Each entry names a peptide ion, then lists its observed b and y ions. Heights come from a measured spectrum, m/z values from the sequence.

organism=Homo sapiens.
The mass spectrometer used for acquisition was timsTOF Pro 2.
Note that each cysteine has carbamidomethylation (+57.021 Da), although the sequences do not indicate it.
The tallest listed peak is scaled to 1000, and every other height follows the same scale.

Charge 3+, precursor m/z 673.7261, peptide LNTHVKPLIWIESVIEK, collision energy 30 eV
276.155 : 523 <y2>
409.237 : 580 <y7^2>
452.274 : 271 <b8^2>
466.241 : 243 <b4>
488.308 : 308 <y4>
502.277 : 402 <y8^2>
508.816 : 1000 <b9^2>
558.819 : 103 <y9^2>
565.309 : 308 <b5>
575.340 : 411 <y5>
601.856 : 234 <b10^2>
658.398 : 290 <b11^2>
663.887 : 664 <y11^2>
693.404 : 93 <b6>
704.383 : 486 <y6>
766.435 : 336 <b13^2>
817.467 : 533 <y7>
896.522 : 234 <y15^2>
903.541 : 93 <b8>
1003.546 : 383 <y8>
1016.625 : 131 <b9>
1202.704 : 252 <b10>

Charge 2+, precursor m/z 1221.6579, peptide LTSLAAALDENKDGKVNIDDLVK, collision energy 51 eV
359.265 : 825 <y3>
415.255 : 125 <b4>
474.292 : 400 <y4>
486.292 : 337 <b5>
557.329 : 612 <b6>
589.319 : 450 <y5>
628.366 : 500 <b7>
816.446 : 775 <y7>
856.477 : 812 <b9>
1099.563 : 550 <b11>
1100.631 : 1000 <y10>
1227.658 : 125 <b12>

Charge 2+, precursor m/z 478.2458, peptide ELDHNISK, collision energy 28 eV
243.134 : 459 <b2>
358.161 : 631 <b3>
598.331 : 1000 <y5>
713.358 : 722 <y6>
826.442 : 308 <y7>

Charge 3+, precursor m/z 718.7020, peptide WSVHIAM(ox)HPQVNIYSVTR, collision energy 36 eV
274.119 : 480 <b2>
375.235 : 169 <y3>
462.267 : 364 <y4>
510.246 : 675 <b4>
538.261 : 506 <b9^2>
588.822 : 974 <y10^2>
602.290 : 935 <b10^2>
623.330 : 130 <b5>
625.330 : 714 <y5>
657.352 : 377 <y11^2>
694.367 : 169 <b6>
738.414 : 610 <y6>
766.388 : 416 <y13^2>
822.930 : 1000 <y14^2>
852.457 : 636 <y7>
891.459 : 779 <y15^2>
951.526 : 597 <y8>
1079.584 : 286 <y9>
1176.637 : 571 <y10>
1313.696 : 688 <y11>

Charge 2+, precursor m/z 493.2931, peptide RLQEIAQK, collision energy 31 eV
270.192 : 212 <b2>
398.251 : 615 <b3>
527.294 : 548 <b4>
640.378 : 500 <b5>
711.415 : 1000 <b6>
839.473 : 212 <b7>

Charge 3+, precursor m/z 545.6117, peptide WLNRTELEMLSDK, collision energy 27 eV
300.171 : 836 <b2>
462.256 : 149 <y4>
593.296 : 149 <y5>
611.311 : 716 <y10^2>
668.332 : 1000 <y11^2>
722.339 : 746 <y6>
724.874 : 388 <y12^2>
800.405 : 149 <b6>

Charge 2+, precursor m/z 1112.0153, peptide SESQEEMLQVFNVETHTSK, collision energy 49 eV
472.251 : 688 <y4>
573.299 : 344 <y5>
702.342 : 213 <y6>
801.410 : 180 <y7>
821.298 : 164 <b7>
915.453 : 492 <y8>
934.382 : 164 <b8>
1062.441 : 180 <b9>
1062.521 : 164 <y9>
1161.509 : 180 <b10>
1161.590 : 197 <y10>
1289.648 : 1000 <y11>
1308.578 : 639 <b11>
1402.733 : 164 <y12>
1521.689 : 197 <b13>

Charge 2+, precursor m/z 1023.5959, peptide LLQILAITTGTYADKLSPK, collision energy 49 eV
244.166 : 306 <y2>
331.198 : 361 <y3>
355.234 : 708 <b3>
444.282 : 569 <y4>
468.318 : 639 <b4>
572.377 : 722 <y5>
581.402 : 736 <b5>
652.439 : 778 <b6>
758.441 : 139 <y7>
765.523 : 542 <b7>
866.571 : 667 <b8>
921.504 : 1000 <y8>
1024.640 : 792 <b10>
1079.573 : 486 <y10>
1125.688 : 403 <b11>
1180.621 : 750 <y11>
1281.668 : 139 <y12>
1394.753 : 542 <y13>
1465.790 : 333 <y14>
1578.874 : 319 <y15>
1691.958 : 153 <y16>

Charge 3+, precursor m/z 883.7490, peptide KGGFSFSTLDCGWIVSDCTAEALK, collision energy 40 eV
260.197 : 195 <y2>
331.234 : 265 <y3>
390.214 : 216 <b4>
396.700 : 59 <y7^2>
460.277 : 286 <y4>
463.243 : 238 <b9^2>
477.246 : 54 <b5>
497.729 : 162 <y9^2>
531.314 : 249 <y5>
547.263 : 124 <y10^2>
603.805 : 281 <y11^2>
624.314 : 146 <b6>
629.282 : 119 <b12^2>
632.361 : 65 <y6>
711.346 : 243 <b7>
722.322 : 1000 <b13^2>
725.356 : 54 <y13^2>
778.864 : 65 <b14^2>
792.392 : 141 <y7>
812.394 : 438 <b8>
907.419 : 400 <y8>
925.478 : 319 <b9>
994.451 : 584 <y9>
1040.505 : 281 <b10>
1093.519 : 703 <y10>
1095.485 : 119 <b20^2>
1200.535 : 368 <b11>
1206.604 : 189 <y11>
1257.557 : 227 <b12>
1392.683 : 108 <y12>
1443.636 : 362 <b13>
1556.720 : 189 <b14>

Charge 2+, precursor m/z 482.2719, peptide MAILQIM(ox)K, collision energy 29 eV
203.085 : 703 <b2>
294.148 : 374 <y2>
316.169 : 461 <b3>
407.232 : 1000 <y3>
535.291 : 396 <y4>
557.312 : 264 <b5>
648.375 : 417 <y5>
761.459 : 517 <y6>
832.496 : 439 <y7>

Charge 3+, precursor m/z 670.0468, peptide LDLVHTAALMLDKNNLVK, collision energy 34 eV
229.118 : 861 <b2>
342.202 : 431 <b3>
415.740 : 1000 <y7^2>
472.282 : 523 <y8^2>
587.351 : 154 <y5>
665.382 : 677 <y12^2>
715.446 : 154 <y6>
715.905 : 1000 <y13^2>
750.414 : 600 <b7>
821.452 : 185 <b8>
830.473 : 385 <y7>
833.969 : 861 <y15^2>
934.536 : 492 <b9>
943.557 : 154 <y8>
1065.576 : 154 <b10>
1074.598 : 215 <y9>

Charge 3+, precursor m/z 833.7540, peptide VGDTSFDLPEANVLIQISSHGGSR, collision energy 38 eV
272.124 : 342 <b3>
376.194 : 90 <y4>
460.204 : 99 <b5>
513.253 : 478 <y5>
521.275 : 496 <y10^2>
600.285 : 243 <y6>
607.272 : 360 <b6>
627.352 : 189 <y12^2>
684.373 : 378 <y13^2>
687.317 : 387 <y7>
832.939 : 117 <y16^2>
889.481 : 207 <y17^2>
946.995 : 532 <y18^2>
1041.544 : 90 <y10>
1064.045 : 1000 <y20^2>
1200.593 : 478 <y23^2>
1253.696 : 522 <y12>
1367.739 : 595 <y13>

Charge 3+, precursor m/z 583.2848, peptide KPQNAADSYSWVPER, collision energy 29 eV
401.214 : 1000 <y3>
468.257 : 442 <b4>
488.230 : 97 <b9^2>
500.283 : 912 <y4>
531.746 : 327 <b10^2>
539.294 : 195 <b5>
610.331 : 230 <b6>
686.362 : 363 <y5>
725.358 : 186 <b7>
773.394 : 584 <y6>
812.390 : 310 <b8>
936.457 : 177 <y7>
975.453 : 265 <b9>
1062.485 : 407 <b10>
1138.516 : 106 <y9>
1248.564 : 327 <b11>
1347.633 : 89 <b12>